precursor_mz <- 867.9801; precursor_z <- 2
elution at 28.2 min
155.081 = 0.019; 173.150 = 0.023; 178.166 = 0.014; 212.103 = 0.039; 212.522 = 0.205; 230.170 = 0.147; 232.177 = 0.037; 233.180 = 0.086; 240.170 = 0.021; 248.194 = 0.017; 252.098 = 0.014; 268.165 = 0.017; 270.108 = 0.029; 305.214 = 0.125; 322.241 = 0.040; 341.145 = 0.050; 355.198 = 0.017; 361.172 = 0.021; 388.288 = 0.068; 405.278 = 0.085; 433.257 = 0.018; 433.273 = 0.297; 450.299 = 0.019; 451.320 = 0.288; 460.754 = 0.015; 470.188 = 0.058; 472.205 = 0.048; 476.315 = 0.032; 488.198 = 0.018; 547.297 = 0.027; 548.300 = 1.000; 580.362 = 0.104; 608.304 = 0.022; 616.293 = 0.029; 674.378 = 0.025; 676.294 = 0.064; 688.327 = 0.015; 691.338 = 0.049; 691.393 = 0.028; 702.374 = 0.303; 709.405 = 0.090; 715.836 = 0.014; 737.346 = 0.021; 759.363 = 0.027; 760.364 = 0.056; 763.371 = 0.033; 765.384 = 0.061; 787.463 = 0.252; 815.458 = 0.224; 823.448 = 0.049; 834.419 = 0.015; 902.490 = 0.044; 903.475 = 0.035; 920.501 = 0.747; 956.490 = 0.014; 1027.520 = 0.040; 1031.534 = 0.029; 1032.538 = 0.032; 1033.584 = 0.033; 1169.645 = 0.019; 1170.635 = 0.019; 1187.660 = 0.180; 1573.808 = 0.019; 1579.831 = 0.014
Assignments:
548.300 → b2
920.501 → y5
702.374 → b4
433.273 → b1
451.320 → y1
787.463 → a5
815.458 → b5
1187.660 → y8
305.214 → intact tag
580.362 → y2
709.405 → y3
405.278 → a1
470.188 → int(PNEE)
341.145 → int(PNE)
823.448 → y4
902.490 → y5-H2O
212.103 → int(PN)
903.475 → y5-NH3
1033.584 → y6
270.108 → int(DPG)
691.393 → y3-H2O
674.378 → a4
608.304 → int(PGIPNE)
1170.635 → y8-NH3
1169.645 → y8-H2O
155.081 → int(PG)
268.165 → int(PGI)
460.754 → y5 2+
Proposed sequence: (+304.21)-QDPGIPNEEK(+304.21)
Confidence: secure
Competing matches: nothing close
Mods: a TMTpro tag on the N-terminus and a TMTpro tag on K10; Precursor mass error: +0.7 ppm; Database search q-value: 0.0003; Protein's organism: Rattus norvegicus; Neutral mass: 1733.946 Da

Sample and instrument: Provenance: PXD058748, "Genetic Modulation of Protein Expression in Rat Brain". The sample derives from Rattus norvegicus. Recorded for this sample: material: whole brain. Enzyme: trypsin. Fragmentation: HCD; instrument: Orbitrap Fusion.